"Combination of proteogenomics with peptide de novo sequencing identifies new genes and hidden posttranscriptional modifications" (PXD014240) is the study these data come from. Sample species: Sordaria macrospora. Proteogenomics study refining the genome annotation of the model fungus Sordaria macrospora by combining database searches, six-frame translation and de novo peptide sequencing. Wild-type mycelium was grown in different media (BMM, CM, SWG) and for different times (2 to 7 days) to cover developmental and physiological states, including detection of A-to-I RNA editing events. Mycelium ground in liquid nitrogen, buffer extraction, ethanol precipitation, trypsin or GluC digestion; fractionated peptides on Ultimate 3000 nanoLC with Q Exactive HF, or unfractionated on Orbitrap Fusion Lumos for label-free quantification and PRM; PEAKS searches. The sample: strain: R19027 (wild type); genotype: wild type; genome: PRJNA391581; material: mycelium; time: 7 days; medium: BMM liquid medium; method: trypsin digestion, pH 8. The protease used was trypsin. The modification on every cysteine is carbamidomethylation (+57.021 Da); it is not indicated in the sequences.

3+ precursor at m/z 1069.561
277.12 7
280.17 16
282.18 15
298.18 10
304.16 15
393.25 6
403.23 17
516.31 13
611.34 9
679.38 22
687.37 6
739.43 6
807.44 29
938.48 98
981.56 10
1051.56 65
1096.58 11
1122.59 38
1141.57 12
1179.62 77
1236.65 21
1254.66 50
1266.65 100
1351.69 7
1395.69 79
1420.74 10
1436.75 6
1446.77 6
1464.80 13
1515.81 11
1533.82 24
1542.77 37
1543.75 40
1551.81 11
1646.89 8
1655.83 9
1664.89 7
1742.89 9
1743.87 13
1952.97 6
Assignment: IPALTDKLEDGTPISLFESGAIMQYLVER
Posterior probability: 99%
Not ruled out: n/a
Modifications: none | Formula: C144H232N34O46S | Calculated monoisotopic mass: 3205.6581 Da | Explained intensity: 89% | Bonds covered: 21 of 28 | Protein's organism: Sordaria macrospora
Matched peaks: y2 = 304.16, y3 = 403.23, y4 = 516.31, y5 = 679.38, y6 = 807.44, y7 = 938.48, y8 = 1051.56, y9 = 1122.59, y10 = 1179.62, y11 = 1266.65, y12 = 1395.69, y13 = 1542.77, y14 = 1655.83, y15 = 1742.89, b3 = 282.18, b6 = 611.34, b7 = 739.43, b9 = 981.56, b10 = 1096.58, b12 = 1254.66, b13 = 1351.69, b14 = 1464.80, b15 = 1551.81, b16 = 1664.89, b12-H2O = 1236.65, b14-H2O = 1446.77, b15-H2O = 1533.82, b16-H2O = 1646.89, FE internal = 277.12, PIS-H2O internal = 280.17, PIS internal = 298.18, PISLFE internal = 687.37